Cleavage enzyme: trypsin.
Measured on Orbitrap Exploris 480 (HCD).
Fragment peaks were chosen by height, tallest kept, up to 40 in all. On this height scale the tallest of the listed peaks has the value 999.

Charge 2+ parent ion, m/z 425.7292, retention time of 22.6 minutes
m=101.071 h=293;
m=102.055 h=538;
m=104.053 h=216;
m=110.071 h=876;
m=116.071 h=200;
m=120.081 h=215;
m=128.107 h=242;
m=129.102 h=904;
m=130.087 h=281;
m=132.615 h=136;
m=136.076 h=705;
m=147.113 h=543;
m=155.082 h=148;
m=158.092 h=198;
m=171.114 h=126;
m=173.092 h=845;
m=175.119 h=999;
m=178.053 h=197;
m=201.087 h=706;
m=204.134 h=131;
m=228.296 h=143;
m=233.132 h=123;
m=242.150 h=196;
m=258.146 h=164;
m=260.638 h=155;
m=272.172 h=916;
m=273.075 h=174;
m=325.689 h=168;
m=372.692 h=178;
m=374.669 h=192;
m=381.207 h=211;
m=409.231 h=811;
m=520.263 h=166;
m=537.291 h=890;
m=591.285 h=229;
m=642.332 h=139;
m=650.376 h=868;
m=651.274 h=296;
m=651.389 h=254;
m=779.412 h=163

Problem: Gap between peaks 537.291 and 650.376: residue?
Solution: Here the gap is 113.085, a match for leucine or isoleucine (L/I) with its residue mass of 113.084.

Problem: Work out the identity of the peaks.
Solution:
- y1, 175.119
- y2, 272.172
- y4, 537.291
- immonium H, 110.071
- y5, 650.376
- a2, 173.092
- y3, 409.231
- b2, 201.087
- immonium E, 102.055
- immonium Q, 101.071
- y6-H2O++, 381.207
- y1-NH3, 158.092
- internal-LQ, 242.150
- y5++, 325.689
- y4-NH3, 520.263
- y6, 779.412
- y4-NH3++, 260.638

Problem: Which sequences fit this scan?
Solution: AELQHPR
Probability: 99%

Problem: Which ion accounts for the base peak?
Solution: It is y1 at m/z 175.119: the last residue (R), charge 1+.

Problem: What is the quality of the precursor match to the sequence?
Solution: We calculate m/z 425.7301, so the error is -2.2 ppm.

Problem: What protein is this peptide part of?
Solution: Vitellogenin (VG, Q27309), residues 748 to 754; number of other genes with the same peptide: 1.

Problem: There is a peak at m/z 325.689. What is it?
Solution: m/z 325.689 represents y5++, namely the last 5 residues (LQHPR), charge 2+.